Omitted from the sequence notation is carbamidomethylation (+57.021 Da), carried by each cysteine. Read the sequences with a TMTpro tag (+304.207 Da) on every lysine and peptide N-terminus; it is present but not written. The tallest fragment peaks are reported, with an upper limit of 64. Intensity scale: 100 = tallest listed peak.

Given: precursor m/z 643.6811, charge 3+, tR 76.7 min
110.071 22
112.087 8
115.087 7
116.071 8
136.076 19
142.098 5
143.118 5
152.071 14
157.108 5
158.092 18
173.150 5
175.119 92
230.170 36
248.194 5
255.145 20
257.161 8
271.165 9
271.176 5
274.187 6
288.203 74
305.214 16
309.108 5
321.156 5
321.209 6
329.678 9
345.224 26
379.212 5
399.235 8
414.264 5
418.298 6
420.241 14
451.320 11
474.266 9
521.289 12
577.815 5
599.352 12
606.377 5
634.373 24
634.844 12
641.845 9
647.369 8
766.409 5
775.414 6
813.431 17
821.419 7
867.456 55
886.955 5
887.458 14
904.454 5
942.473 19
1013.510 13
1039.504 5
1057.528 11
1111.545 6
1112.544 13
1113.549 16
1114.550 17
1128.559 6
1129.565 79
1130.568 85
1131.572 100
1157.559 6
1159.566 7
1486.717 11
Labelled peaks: 175.119 y_1+, 288.203 y_2+, 775.414 y_7+, 904.454 y_8+, 420.241 b_1+, 577.815 b_7++, 641.845 b_9++, 821.419 b_12++, 157.108 y_1-H2O+, 158.092 y_1-NH3+, 271.176 y_2-NH3+, 110.071 H immonium, 112.087 R-NH3 immonium, 305.214 cleaved tag
Leading candidate: DRLAQHEAGLMDLR
Confidence in the match: 90%
Modified residues: only the fixed ones
Error: -0.4 ppm
Matched intensity: 26%
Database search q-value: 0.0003
Stretches of unproven order: R2-H6, A8-G9, L10-D12

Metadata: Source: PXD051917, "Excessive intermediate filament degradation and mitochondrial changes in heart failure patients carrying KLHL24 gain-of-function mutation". The sample is from Homo sapiens. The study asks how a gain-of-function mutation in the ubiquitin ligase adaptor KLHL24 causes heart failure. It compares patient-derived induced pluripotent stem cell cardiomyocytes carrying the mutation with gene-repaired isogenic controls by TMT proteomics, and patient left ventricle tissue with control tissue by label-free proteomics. The peptides come from proteins digested with trypsin. Fragment spectra were generated by HCD and measured on Orbitrap Exploris 480.